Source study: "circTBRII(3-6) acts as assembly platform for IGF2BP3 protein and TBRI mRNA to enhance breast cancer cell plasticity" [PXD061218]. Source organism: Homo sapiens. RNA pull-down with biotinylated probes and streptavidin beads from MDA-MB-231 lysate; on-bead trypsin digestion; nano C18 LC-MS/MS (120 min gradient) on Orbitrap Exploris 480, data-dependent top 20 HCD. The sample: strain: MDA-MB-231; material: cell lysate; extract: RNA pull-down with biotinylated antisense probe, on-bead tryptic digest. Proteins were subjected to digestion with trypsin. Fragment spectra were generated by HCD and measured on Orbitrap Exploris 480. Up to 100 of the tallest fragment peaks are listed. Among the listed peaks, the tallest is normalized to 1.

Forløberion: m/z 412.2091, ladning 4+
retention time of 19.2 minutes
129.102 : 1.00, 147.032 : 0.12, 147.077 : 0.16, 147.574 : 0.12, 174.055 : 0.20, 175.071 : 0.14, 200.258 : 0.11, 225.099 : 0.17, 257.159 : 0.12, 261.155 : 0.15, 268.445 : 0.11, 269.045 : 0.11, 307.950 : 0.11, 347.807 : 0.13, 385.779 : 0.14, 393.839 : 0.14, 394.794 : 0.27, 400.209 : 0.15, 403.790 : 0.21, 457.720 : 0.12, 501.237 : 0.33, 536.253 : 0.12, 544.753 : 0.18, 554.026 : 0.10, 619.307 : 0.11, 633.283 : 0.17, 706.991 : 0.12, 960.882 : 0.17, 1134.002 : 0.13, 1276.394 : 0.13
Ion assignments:
129.102 → y1-H2O
261.155 → y2
400.209 → y7++
457.720 → y8++
501.237 → y9++
536.253 → b10++
544.753 → y10++
Top hit: IKQTSSSDSHSLNNK (0.90)
Mods: none
Error: +0.3 ppm
Bonds covered: 6 of 14
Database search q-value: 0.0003
Protein: RecQ-mediated genome instability protein 1 (RMI1, Q9H9A7)
Position in protein: 427-441
Neutral mass: 1644.807 Da
Residues the ladder does not order: I1-S5, S9-H10, S11-N13, N14-K15